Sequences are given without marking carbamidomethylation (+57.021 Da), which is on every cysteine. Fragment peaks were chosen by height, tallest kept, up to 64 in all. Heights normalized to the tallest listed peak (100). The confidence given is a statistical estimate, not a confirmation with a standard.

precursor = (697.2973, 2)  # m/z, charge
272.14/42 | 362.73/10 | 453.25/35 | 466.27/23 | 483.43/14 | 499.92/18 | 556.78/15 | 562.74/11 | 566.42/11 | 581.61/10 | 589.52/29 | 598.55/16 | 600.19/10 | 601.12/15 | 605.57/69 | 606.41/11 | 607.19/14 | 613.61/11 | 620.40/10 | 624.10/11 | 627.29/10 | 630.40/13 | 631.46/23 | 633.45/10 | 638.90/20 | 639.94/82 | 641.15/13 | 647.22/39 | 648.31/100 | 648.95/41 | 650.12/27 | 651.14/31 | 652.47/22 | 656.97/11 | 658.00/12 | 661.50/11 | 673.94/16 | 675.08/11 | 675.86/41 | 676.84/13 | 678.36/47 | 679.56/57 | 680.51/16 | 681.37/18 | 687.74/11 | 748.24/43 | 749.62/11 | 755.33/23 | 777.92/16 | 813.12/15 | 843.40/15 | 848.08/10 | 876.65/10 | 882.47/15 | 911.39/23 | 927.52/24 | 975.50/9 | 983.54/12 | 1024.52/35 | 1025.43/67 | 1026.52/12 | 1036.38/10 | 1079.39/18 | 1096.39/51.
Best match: ALLANYS[Phospho]QT[Phospho]PR (firm)
Theoretical neutral mass: 1392.5840 Da; Mass error: -2.8 ppm; Species: Arabidopsis thaliana; Precursor neutral mass: 1392.580 Da
Annotation: 272.14 [y2]; 453.25 [y3]; 748.24 [y5]; 911.39 [y6]; 1025.43 [y7]; 1096.39 [y8]; 605.57 [y9²⁺]; 1079.39 [y8-NH3]; 499.92 [y8-H3PO4²⁺]; 466.27 [b5-NH3]; 843.40 [b8-H3PO4]; 1024.52 [b9-H3PO4]; 483.43 [b5 or y4-H3PO4]; 648.31 [precursor-H3PO4²⁺]; 1026.52 [y7 iso1]

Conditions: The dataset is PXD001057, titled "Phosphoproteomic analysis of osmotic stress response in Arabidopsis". The origin of the sample is Arabidopsis thaliana. Sample details: strain: Columbia-0; genotype: wild type; time: 10 d growth, 5 min treatment; medium: modified Murashige and Skoog liquid medium with 1% sucrose; extract: soluble fraction, phosphopeptides enriched by TiO2; fraction: SCX fraction 3. Acquired on LTQ Orbitrap. Expect fragment mass errors of up to 0.5 m/z.